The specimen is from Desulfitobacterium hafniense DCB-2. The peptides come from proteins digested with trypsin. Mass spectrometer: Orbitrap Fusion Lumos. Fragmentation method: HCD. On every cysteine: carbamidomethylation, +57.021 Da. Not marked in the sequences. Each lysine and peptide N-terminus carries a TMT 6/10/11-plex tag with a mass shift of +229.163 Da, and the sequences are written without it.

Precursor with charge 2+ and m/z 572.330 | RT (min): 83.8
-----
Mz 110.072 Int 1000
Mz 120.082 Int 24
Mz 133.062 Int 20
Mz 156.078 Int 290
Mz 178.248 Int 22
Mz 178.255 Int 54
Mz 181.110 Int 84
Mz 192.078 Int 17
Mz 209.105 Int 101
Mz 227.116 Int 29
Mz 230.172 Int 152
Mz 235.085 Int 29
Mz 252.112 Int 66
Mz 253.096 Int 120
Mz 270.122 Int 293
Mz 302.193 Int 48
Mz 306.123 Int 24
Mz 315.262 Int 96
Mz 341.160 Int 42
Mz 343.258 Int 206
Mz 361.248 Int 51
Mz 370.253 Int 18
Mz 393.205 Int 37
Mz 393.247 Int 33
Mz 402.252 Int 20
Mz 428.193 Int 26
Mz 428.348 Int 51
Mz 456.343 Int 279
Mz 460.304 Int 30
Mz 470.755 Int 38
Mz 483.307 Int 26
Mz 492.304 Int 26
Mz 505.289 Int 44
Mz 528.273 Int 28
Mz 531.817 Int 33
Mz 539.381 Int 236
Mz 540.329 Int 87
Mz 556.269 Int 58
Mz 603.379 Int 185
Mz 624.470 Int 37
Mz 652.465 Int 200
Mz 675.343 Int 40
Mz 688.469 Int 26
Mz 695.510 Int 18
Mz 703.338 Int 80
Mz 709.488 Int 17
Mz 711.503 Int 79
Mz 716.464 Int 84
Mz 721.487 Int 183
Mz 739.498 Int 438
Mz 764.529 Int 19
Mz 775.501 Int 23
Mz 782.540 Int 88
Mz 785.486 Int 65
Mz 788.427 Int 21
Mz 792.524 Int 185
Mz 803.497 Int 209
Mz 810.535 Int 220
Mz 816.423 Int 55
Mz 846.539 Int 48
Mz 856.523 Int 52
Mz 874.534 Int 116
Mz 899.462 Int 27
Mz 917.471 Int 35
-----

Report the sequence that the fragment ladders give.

The precursor's neutral mass is 1142.645 Da, given m/z 572.330 and charge 2+.

Beginning at water plus a proton (19.018), read the y ions from the C-terminus:
y1 133.062: +114.044 = N
y2 270.122: +137.060 = H
y3 341.160: +71.038 = A
y4 428.193: +87.033 = S
Last y ion to MH+: 715.46 = maybe E + K(+229.16), after taking off the terminal +229.16; order not shown

b series, read from the N-terminus, starting from a proton (1.007):
b1 343.258: +342.251 = L/I with the terminal +229.16
b2 456.343: +113.085 = L/I
b3 603.379: +147.036 = M(+15.99)
b4 716.464: +113.085 = L/I
b5 803.497: +87.033 = S
b6 874.534: +71.037 = A
Step from the last b ion to MH+ less water: 251.11 = maybe H + N; order not shown

The sequence assigned to this spectrum is LLM[+15.9949]LSAHN, and its computed mass is 1142.632 Da. Telling L from I takes more than these masses.

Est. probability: 0.99
Assigned peaks: [(133.062, "y1"), (270.122, "y2"), (341.160, "y3"), (428.193, "y4"), (343.258, "b1"), (456.343, "b2"), (603.379, "b3"), (716.464, "b4"), (803.497, "b5"), (874.534, "b6"), (252.112, "y2-H2O"), (253.096, "y2-NH3"), (539.381, "b3-CH4SO"), (652.465, "b4-CH4SO"), (739.498, "b5-CH4SO"), (785.486, "b5-H2O"), (810.535, "b6-CH4SO"), (856.523, "b6-H2O"), (315.262, "a1"), (428.348, "a2"), (688.469, "a4"), (775.501, "a5"), (846.539, "a6"), (540.329, "parent-CH4SO 2+"), (181.110, "int AH-CO"), (209.105, "int AH"), (110.072, "imm(H)"), (230.172, "intact tag")]